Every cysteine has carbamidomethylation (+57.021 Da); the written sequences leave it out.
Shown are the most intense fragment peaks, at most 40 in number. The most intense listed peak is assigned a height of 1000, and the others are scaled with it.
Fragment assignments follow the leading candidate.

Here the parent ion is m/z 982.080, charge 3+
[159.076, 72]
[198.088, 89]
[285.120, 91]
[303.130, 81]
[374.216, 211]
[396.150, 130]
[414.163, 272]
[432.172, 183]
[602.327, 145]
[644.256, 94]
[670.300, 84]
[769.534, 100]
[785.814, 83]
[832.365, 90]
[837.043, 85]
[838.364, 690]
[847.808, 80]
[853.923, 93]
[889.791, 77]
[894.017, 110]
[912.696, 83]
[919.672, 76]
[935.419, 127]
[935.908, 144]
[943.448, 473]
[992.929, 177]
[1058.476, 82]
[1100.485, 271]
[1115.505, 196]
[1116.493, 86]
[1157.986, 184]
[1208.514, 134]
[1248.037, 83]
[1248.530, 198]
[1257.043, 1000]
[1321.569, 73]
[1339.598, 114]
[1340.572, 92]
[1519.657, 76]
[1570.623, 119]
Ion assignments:
b2 159.08
b3-H2O 198.09
b4-H2O 285.12
b4 303.13
y4 374.22
b5-H2O 414.16
b5 432.17
y6 602.33
int PTDSQD 644.26
y13++ 670.30
y19++ 935.42
y9 943.45
y20++ 992.93
y10 1058.48
y22++ 1100.49
y11 1115.51
y23++ 1157.99
y24++ 1208.51
y25-H2O++ 1248.04
y25-NH3++ 1248.53
y25++ 1257.04
y26++ 1321.57
y13 1339.60
Top hit: ASGSEPTDSQDSASDAVSHGDPEDLDGAAR (90%)
Mods: none
Monoisotopic mass: 2943.2238 Da
Bond coverage: 14 of 29
Measured neutral mass: 2943.218 Da
Residues the ladder does not order: A1-S2, G3-S4, S9-Q10, S12-V17, S18-H19, P22-D24, L25-D26, G27-R30

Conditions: The digestion used trypsin. Run on LTQ Orbitrap Elite, fragmented with HCD.